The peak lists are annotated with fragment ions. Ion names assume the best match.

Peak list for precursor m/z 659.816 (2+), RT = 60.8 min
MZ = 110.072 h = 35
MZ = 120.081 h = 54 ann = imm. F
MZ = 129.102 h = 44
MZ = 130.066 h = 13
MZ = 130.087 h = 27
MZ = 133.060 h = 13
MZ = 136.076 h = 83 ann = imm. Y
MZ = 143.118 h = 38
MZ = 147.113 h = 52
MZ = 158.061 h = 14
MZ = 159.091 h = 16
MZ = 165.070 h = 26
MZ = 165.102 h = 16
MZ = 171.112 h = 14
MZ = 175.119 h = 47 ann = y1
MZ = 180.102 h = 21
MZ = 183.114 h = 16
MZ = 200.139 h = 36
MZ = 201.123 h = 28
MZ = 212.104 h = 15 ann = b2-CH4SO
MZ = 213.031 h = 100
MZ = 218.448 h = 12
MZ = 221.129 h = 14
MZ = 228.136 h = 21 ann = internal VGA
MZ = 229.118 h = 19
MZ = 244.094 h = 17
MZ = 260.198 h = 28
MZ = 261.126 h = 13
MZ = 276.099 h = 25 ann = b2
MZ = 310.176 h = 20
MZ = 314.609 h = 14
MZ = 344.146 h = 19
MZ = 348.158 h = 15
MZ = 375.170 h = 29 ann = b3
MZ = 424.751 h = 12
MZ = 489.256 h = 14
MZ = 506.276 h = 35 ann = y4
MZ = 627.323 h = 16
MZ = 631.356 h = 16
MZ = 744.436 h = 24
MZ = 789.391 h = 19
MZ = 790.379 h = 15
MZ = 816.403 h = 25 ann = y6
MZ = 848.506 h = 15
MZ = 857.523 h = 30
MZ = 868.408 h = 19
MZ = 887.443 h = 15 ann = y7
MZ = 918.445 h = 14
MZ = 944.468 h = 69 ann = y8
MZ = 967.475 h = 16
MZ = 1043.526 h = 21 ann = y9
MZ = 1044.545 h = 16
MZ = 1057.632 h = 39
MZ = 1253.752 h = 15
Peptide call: M[+15.9949]QVGAFYPFSR, very high, 99%
PTMs: oxidation on M1
Calculated mass: 1317.6176 Da
Explained intensity: 31%
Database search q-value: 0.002
Peptide ends: one end was not made by the enzyme

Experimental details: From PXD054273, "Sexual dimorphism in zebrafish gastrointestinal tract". Derived from Danio rerio. Recorded for this sample: material: gastrointestinal tract. For digestion, trypsin was used. MS/MS on Q Exactive HF, fragmentation by HCD.